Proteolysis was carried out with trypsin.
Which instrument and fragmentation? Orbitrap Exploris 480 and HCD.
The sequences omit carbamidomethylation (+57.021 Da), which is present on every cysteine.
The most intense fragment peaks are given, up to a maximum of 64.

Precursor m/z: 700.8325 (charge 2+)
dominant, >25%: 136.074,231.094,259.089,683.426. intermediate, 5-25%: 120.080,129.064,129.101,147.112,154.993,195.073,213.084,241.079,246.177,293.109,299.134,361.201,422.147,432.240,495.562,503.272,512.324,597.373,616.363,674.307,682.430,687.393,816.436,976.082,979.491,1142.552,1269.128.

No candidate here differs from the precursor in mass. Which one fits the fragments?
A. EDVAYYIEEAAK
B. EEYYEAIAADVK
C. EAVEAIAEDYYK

B. Matched b and y ion counts: 1 for A, 10 for B and 1 for C.

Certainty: 0.99
Ion assignments: 147.112 (y(1)) | 246.177 (y(2)) | 361.201 (y(3)) | 432.240 (y(4)) | 503.272 (y(5)) | 616.363 (y(6)) | 687.393 (y(7)) | 816.436 (y(8)) | 979.491 (y(9)) | 1142.552 (y(10)) | 259.089 (b(2)) | 422.147 (b(3)) | 129.101 (y(1)-H2O) | 241.079 (b(2)-H2O) | 231.094 (a(2)) | 293.109 (int(EY)) | 136.074 (immonium Y)